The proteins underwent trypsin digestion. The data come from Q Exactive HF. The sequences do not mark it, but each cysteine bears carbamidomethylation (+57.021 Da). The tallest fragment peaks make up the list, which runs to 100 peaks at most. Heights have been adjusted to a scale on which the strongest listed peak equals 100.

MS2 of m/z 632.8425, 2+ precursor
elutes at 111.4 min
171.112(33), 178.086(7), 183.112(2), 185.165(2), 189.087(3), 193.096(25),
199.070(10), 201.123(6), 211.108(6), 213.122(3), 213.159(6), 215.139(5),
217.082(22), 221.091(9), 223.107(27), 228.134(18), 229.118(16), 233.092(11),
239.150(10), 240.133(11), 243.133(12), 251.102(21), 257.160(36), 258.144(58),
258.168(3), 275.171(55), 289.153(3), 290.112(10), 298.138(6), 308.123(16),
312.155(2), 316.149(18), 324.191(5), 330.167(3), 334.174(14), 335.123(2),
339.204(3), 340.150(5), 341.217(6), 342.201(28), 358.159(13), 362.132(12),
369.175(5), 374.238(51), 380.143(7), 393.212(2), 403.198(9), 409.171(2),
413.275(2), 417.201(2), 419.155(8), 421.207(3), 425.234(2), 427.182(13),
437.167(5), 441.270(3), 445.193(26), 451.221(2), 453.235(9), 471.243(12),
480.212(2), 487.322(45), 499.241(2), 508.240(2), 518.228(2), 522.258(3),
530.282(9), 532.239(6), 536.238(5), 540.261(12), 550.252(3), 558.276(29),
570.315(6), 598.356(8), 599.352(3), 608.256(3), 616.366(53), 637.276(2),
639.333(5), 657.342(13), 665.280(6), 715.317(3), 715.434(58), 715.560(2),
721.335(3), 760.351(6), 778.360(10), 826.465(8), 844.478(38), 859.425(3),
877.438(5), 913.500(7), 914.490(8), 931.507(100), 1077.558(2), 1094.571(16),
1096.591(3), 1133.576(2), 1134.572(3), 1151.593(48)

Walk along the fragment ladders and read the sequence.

Precursor record: m/z 632.8425 | charge 2+ | neutral mass 1263.670 Da.

y ions: C-terminus first, starting mass water plus a proton (19.018):
y2 275.171: +256.153 = a mass that would fit K + Q
y3 374.238: +99.067 = V
y4 487.322: +113.084 = L/I
y5 616.366: +129.044 = E
y6 715.434: +99.068 = V
y7 844.478: +129.044 = E
y8 931.507: +87.029 = S
y9 1094.571: +163.064 = Y
y10 1151.593: +57.022 = G
How far from the last y ion to MH+? 113.08 = L/I

b-ion ladder, read starting at the N-terminus, from a single proton (1.007):
b2 171.112: +170.105 = a mass that would fit A + V, or G + L/I
b3 334.174: +163.062 = Y
b4 421.207: +87.033 = S
b5 550.252: +129.045 = E
b7 778.360: +228.108 = a mass that would fit D + L/I, or E + V, or M + P

Reading, N- to C-terminus: LGYSEVELV<gap 256.153> (unresolved stretches are given as masses). Any L could be I.

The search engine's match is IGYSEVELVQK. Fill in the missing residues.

Gap 256.153 -> QK (256.154)
Total: 1263.671 Da calculated, 1263.670 Da from the precursor.

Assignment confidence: 99%
Ion assignments: y8 at 931.507, y2-NH3 at 258.144, y6 at 715.434, y2 at 275.171, y5 at 616.366, y3 at 374.238, y10 at 1151.593, y4 at 487.322, y7 at 844.478, y2-H2O at 257.160, b2 at 171.112, internal VEL at 342.201, internal YS-CO at 223.107, internal SEVE at 445.193, internal GY-CO at 193.096, internal SE at 217.082, internal YS at 251.102, internal VQ at 228.134, internal SEV at 316.149, y9 at 1094.571, internal GYS at 308.123, internal EV at 229.118, b3 at 334.174, internal EVE at 358.159, internal YSE-H2O at 362.132, internal EL at 243.133, internal EVEL at 471.243, internal YS-H2O at 233.092, b7 at 778.360, internal SE-H2O at 199.070, internal GYS-H2O at 290.112, internal GY at 221.091, b4-H2O at 403.198, y8-NH3 at 914.490, y7-H2O at 826.465, y5-H2O at 598.356, internal YSE at 380.143, y8-H2O at 913.500, internal LVQ at 341.217, internal EV-H2O at 211.108, internal EV-CO at 201.123, internal SEV-H2O at 298.138, internal LV at 213.159, b7-H2O at 760.351, b5-H2O at 532.239, internal VEL-H2O at 324.191, internal GYSE at 437.167, internal EL-CO at 215.139, internal EVE-H2O at 340.150, y10-NH3 at 1134.572, internal VELV at 441.270, b5 at 550.252, a5 at 522.258, internal SE-CO at 189.087, b4 at 421.207, a4 at 393.212, y10-H2O at 1133.576, internal LV-CO at 185.165